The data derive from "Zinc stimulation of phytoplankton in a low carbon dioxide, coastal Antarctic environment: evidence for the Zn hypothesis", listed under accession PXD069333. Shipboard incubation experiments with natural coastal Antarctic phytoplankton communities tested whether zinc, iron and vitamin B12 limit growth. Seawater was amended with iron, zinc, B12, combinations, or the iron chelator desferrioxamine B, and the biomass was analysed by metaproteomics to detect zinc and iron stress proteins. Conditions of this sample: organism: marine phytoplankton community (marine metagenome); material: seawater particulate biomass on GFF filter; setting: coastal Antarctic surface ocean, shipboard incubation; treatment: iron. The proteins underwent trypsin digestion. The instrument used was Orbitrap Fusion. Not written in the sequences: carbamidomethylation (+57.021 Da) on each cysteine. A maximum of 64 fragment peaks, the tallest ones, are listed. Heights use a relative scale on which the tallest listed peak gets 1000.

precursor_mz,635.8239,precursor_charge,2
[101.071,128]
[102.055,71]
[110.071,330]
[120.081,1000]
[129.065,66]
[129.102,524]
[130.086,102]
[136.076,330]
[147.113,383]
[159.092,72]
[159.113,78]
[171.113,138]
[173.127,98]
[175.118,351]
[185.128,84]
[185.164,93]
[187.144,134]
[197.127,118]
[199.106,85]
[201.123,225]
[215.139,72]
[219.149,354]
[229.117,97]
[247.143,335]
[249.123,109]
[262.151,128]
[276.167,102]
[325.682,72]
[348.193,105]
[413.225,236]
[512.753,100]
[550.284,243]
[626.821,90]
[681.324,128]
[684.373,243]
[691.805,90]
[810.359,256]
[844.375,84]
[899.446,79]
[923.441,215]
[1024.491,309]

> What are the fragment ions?
175.118 (y1 +R), 276.167 (y2 +T), 413.225 (y3 +H), 550.284 (y4 +H), 681.324 (y5 +M), 810.359 (y6 +E), 1024.491 (y8 +TI), 512.753 (y8++), 247.143 (b2 +VF), 348.193 (b3 +T), 219.149 (a2), 626.821 (parent-H2O++), 187.144 (internal TI-CO), 197.127 (internal TI-H2O), 215.139 (internal TI), 249.123 (internal FT), 102.055 (imm(E)), 110.071 (imm(H)), 120.081 (imm(F))

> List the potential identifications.
VFTIEMHHTR - 99%

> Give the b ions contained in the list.
b2 and b3.

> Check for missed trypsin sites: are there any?
No.

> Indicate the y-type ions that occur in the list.
y1, y2, y3, y4, y5, y6 and y8.